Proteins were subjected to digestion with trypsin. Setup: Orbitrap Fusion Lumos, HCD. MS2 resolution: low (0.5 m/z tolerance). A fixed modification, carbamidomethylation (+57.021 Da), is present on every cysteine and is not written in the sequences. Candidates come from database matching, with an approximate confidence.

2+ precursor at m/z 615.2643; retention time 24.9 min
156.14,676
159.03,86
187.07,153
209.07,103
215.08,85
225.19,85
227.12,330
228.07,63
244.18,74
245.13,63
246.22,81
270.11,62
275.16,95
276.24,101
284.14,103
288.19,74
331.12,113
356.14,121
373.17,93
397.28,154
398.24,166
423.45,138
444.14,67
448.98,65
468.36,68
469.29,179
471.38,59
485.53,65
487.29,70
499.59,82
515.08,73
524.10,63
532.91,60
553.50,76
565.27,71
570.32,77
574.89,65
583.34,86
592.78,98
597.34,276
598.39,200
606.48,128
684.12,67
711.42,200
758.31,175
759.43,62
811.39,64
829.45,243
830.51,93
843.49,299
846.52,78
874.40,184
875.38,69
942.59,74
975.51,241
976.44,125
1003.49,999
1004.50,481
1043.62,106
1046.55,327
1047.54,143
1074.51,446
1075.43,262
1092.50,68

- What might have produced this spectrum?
  YFRDEYEAH (high)

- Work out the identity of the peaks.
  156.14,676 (y1)
159.03,86 (?)
187.07,153 (?)
209.07,103 (y2-H2O)
215.08,85 (?)
225.19,85 (?)
227.12,330 (y2)
228.07,63 (?)
244.18,74 (?)
245.13,63 (?)
246.22,81 (?)
270.11,62 (?)
275.16,95 (?)
276.24,101 (?)
284.14,103 (?)
288.19,74 (?)
331.12,113 (?)
356.14,121 (y3)
373.17,93 (?)
397.28,154 (?)
398.24,166 (?)
423.45,138 (?)
444.14,67 (?)
448.98,65 (?)
468.36,68 (?)
469.29,179 (?)
471.38,59 (?)
485.53,65 (?)
487.29,70 (?)
499.59,82 (?)
515.08,73 (?)
524.10,63 (?)
532.91,60 (?)
553.50,76 (?)
565.27,71 (b4-NH3)
570.32,77 (?)
574.89,65 (?)
583.34,86 (?)
592.78,98 (?)
597.34,276 (?)
598.39,200 (?)
606.48,128 (prec-H2O 2+)
684.12,67 (?)
711.42,200 (b5)
758.31,175 (?)
759.43,62 (?)
811.39,64 (?)
829.45,243 (?)
830.51,93 (?)
843.49,299 (?)
846.52,78 (a6)
874.40,184 (b6)
875.38,69 (b6 isotope)
942.59,74 (?)
975.51,241 (a7)
976.44,125 (?)
1003.49,999 (b7)
1004.50,481 (b7 isotope)
1043.62,106 (?)
1046.55,327 (?)
1047.54,143 (?)
1074.51,446 (b8)
1075.43,262 (b8 isotope)
1092.50,68 (?)

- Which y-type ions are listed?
  y1, y2 and y3.